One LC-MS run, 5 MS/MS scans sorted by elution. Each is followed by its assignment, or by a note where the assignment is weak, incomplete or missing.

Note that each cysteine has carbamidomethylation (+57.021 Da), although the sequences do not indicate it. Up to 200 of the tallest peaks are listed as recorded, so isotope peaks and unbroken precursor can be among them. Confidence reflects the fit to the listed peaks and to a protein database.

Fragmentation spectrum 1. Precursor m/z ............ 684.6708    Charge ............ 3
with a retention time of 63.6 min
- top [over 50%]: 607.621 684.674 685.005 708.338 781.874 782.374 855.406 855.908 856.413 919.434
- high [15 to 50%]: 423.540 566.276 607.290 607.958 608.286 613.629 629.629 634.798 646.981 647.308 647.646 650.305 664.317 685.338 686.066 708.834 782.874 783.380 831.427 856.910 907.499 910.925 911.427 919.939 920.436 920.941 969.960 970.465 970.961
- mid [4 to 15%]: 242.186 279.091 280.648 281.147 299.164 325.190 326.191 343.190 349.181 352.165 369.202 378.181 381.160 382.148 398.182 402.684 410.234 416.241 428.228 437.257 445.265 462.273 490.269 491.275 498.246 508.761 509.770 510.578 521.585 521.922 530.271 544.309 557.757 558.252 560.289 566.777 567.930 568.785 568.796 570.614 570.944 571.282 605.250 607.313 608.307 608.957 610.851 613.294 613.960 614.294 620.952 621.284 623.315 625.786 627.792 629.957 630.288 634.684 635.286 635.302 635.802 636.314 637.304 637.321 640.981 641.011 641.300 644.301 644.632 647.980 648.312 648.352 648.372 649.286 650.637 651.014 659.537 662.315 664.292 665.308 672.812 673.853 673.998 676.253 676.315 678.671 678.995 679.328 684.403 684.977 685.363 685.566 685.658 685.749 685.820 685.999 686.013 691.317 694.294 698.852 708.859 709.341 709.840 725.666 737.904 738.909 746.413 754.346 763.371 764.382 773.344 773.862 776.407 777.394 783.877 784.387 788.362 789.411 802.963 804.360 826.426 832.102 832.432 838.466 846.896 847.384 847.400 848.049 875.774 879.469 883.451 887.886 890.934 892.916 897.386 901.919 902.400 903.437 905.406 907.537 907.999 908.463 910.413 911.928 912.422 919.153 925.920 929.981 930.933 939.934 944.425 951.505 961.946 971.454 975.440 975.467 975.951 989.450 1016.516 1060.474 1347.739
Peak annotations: none made
Candidates, best first: unknown
Measured neutral mass: 2050.991 Da

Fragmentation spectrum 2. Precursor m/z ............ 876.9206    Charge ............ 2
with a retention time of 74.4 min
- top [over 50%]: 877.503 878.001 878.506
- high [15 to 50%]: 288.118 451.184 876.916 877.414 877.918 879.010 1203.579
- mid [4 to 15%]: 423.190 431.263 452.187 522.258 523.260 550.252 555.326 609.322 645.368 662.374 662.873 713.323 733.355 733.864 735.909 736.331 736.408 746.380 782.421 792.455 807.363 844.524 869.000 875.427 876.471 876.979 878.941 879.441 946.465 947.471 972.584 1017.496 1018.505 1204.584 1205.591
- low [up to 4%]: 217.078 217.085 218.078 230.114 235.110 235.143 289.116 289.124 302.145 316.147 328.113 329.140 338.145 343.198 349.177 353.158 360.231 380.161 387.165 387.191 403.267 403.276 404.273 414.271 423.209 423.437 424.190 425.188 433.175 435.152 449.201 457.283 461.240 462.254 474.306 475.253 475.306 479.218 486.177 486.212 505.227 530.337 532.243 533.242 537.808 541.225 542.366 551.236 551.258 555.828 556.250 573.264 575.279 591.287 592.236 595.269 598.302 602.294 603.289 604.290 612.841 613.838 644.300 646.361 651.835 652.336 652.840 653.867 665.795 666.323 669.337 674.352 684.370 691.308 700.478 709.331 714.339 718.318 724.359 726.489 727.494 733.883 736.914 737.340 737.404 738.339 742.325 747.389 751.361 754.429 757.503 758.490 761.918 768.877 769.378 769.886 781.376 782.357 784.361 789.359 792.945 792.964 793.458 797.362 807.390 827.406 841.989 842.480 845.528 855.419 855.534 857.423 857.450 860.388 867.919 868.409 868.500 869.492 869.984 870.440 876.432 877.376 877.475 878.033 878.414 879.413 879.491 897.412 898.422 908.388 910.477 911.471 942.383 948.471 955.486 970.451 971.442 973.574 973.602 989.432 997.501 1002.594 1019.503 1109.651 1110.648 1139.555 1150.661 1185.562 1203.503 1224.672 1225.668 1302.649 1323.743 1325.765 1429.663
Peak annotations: none made
Candidates, best first: unknown
Measured neutral mass: 1751.827 Da

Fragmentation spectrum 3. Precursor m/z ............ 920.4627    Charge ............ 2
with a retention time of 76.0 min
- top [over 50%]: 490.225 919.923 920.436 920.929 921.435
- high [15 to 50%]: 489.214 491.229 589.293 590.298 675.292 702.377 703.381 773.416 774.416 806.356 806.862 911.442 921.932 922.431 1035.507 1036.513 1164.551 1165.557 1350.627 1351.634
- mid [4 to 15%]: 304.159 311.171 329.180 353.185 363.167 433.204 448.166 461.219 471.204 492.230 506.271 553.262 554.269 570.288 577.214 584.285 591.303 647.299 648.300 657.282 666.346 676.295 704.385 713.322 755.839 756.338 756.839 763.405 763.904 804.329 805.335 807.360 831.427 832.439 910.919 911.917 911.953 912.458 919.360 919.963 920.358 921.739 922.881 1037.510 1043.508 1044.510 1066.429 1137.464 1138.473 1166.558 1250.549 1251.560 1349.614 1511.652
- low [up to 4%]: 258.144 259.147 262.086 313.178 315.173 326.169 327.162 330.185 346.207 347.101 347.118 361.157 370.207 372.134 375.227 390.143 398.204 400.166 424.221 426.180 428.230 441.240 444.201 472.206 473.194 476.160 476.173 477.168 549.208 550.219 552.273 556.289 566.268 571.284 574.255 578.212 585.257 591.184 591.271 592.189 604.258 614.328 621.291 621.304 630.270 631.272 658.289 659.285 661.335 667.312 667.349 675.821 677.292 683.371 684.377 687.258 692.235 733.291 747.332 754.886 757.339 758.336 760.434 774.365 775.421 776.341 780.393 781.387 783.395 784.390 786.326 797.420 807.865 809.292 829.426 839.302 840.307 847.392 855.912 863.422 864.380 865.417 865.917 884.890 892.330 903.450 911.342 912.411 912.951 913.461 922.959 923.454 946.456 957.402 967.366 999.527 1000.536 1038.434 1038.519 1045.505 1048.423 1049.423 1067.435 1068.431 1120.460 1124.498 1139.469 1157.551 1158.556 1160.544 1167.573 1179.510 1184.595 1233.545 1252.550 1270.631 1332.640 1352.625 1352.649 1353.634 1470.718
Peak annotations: 329.180 (b4), 489.214 (b5 +C), 675.292 (b6 +W), 804.329 (b7 +E), 1066.429 (b9 +DF), 1137.464 (b10 +A), 1250.549 (b11 +L), 1349.614 (b12 +V), 1332.640 (y11-NH3), 666.346 (y11-H2O++), 311.171 (b4-H2O), 471.204 (b5-H2O), 657.282 (b6-H2O), 786.326 (b7-H2O), 1048.423 (b9-H2O), 461.219 (a5), 647.299 (a6), 776.341 (a7), 1038.434 (a9), 330.185 (b4 isotope), 472.206 (b5-H2O isotope), 648.300 (a6 isotope), 658.289 (b6-H2O isotope), 676.295 (b6 isotope), 805.335 (b7 isotope), 1049.423 (b9-H2O isotope), 1067.435 (b9 isotope), 1068.431 (b9 2nd isotope), 1138.473 (b10 isotope), 1139.469 (b10 2nd isotope), 1251.560 (b11 isotope), 1350.627 (b12 isotope), 1351.634 (b12 2nd isotope), 1352.625 (b12 3rd isotope), 1352.649 (b12 3rd isotope)
Candidates, best first:
* AGVTCWEDFALVGEKR via the M+2 peak - good, 90%
Intensity explained: 15%
Measured neutral mass: 1838.911 Da (M+2 peak)

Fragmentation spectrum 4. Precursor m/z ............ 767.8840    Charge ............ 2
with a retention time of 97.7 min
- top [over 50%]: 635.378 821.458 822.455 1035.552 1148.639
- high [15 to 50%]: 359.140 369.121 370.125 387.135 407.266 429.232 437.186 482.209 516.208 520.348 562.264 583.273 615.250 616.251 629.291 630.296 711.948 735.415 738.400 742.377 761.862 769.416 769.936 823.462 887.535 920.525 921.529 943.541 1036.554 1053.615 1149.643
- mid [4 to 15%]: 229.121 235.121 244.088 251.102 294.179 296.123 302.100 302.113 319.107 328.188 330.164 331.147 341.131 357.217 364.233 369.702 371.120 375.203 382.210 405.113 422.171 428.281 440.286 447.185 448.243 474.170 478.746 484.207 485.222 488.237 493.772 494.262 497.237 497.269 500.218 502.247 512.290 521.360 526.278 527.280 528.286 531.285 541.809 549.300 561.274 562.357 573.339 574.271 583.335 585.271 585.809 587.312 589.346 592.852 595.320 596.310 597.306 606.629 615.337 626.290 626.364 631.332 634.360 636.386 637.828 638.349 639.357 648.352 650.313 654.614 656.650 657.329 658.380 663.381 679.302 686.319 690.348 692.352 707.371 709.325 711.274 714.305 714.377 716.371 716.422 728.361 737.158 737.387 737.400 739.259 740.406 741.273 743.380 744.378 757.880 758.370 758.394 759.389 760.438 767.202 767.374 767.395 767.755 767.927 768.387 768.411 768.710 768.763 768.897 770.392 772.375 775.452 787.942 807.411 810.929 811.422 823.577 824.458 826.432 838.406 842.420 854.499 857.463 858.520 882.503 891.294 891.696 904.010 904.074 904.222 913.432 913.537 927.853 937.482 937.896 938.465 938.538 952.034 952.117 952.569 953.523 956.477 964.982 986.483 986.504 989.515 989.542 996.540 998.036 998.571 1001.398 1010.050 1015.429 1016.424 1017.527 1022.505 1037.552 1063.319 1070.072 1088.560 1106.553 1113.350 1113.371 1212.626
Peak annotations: 294.179 (y2 +FK), 407.266 (y3 +L), 520.348 (y4 +I), 635.378 (y5 +D), 821.458 (y6 +W), 920.525 (y7 +V), 1035.552 (y8 +D), 1148.639 (y9 +L), 387.135 (b4), 500.218 (b5 +L), 615.250 (b6 +D), 1015.429 (b9 +VWD), 369.121 (b4-H2O), 482.209 (b5-H2O), 359.140 (a4), 328.188 (LDV internal), 516.208 (DVWD internal), 528.286 (WDIL internal), 370.125 (b4-H2O isotope), 636.386 (y5 isotope), 822.455 (y6 isotope), 823.462 (y6 2nd isotope), 824.458 (y6 3rd isotope), 1036.554 (y8 isotope), 1037.552 (y8 2nd isotope), 1149.643 (y9 isotope)
Candidates, best first:
* MDGT[Dehydrated]LDVWDILFK - tentative, 55%
* MD[Dehydrated]GTLDVWDILFK - speculative, 30%
These differ only in where the modification sits.
Measured neutral mass: 1533.753 Da

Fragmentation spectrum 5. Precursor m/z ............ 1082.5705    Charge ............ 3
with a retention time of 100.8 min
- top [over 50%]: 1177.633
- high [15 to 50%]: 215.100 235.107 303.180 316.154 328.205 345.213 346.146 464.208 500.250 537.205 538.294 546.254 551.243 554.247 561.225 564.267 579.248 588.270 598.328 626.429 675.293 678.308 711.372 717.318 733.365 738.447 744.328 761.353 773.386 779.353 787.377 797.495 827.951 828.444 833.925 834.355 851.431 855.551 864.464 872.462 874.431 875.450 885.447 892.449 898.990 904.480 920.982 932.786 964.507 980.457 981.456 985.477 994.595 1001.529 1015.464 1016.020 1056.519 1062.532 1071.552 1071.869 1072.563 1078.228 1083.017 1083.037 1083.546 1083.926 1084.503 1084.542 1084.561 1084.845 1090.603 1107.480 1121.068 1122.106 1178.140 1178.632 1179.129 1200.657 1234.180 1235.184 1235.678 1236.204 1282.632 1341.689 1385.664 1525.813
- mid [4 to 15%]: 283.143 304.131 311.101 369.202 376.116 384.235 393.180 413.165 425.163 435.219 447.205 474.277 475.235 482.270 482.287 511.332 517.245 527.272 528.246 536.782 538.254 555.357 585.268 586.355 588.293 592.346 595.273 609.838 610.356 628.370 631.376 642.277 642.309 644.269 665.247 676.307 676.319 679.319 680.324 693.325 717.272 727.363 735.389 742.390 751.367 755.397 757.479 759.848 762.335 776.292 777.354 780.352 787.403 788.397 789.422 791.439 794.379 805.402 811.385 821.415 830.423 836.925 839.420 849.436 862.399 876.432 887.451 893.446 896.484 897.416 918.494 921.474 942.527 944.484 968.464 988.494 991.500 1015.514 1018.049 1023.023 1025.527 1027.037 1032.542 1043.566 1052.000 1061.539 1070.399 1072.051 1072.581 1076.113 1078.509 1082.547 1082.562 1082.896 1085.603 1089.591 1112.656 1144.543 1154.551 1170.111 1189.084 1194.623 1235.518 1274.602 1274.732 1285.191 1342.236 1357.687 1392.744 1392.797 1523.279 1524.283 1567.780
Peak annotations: 345.213 (y3 +PTK), 482.270 (y4 +H), 839.420 (y7 +D[Methyl]VE), 968.464 (y8 +E), 1194.623 (y10 +IL), 1357.687 (y11 +Y), 920.982 (y16++), 964.507 (y17++ +S), 1071.552 (y19++ +LT), 1177.633 (y21++ +IV), 1234.180 (y22++ +I), 1523.279 (y27++), 316.154 (b3 +TVD), 564.267 (b5 +FT), 678.308 (b6 +N), 779.353 (b7 +T), 892.449 (b8 +I), 821.415 (y7-H2O), 1062.532 (y19-H2O++), 546.254 (b5-H2O), 761.353 (b7-H2O), 762.335 (b7-NH3), 874.431 (b8-H2O), 988.494 (b9-NH3), 1200.657 (b11-NH3), 751.367 (a7), 780.352 (b7 isotope), 893.446 (b8 isotope), 1072.051 (y19++ isotope), 1178.140 (y21++ isotope), 1178.632 (y21++ 2nd isotope), 1179.129 (y21++ 3rd isotope)
Candidates, best first:
* TVDFTNTIIVLTSNIGAQYILED[Methyl]VEHPTK - speculative, 15%
* TVDFTNTIIVLTSNIGAQYILEDVE[Methyl]HPTK - speculative, 10%
* TVDFTNTIIVLTSNIGAQYILE[Methyl]DVEHPTK - speculative, 10%
These differ only in where the modification sits.
Measured neutral mass: 3244.690 Da

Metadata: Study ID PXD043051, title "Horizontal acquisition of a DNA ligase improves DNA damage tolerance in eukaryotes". The biological source of the sample is Adineta vaga. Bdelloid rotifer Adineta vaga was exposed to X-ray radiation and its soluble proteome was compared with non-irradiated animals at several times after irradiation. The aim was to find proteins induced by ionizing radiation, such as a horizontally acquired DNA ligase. Recorded for this sample: material: whole animal soluble protein extract. Digestion protease: trypsin. Mass spectrometer: timsTOF Pro.